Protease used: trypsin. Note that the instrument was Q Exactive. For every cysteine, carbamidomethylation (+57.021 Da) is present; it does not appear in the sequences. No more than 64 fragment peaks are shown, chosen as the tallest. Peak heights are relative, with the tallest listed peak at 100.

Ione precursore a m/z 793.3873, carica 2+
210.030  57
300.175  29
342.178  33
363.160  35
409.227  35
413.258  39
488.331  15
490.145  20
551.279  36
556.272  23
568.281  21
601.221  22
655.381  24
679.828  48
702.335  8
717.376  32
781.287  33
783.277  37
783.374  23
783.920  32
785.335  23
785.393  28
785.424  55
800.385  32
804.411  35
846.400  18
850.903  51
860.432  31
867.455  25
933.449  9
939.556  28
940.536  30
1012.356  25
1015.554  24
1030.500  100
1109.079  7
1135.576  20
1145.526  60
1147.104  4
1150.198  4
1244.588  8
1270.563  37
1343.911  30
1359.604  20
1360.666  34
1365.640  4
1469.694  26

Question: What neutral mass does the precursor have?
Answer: By the relation M = (m/z − 1.00728) × 2, M is 1584.760 Da.

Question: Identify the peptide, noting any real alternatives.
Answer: VQNVDPESDDGLAVK
Assignment confidence: 0.99

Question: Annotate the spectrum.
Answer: {"717.376": "y7+", "804.411": "y8+ +S", "933.449": "y9+ +E", "1030.500": "y10+ +P", "1145.526": "y11+ +D", "1244.588": "y12+ +V", "679.828": "y13++ +N", "342.178": "b3+ +VQN", "556.272": "b5+ +VD", "1469.694": "y14-NH3+"}

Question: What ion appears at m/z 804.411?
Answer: The peak at m/z 804.411 belongs to y8+, i.e. the last 8 residues (SDDGLAVK), charge 1+.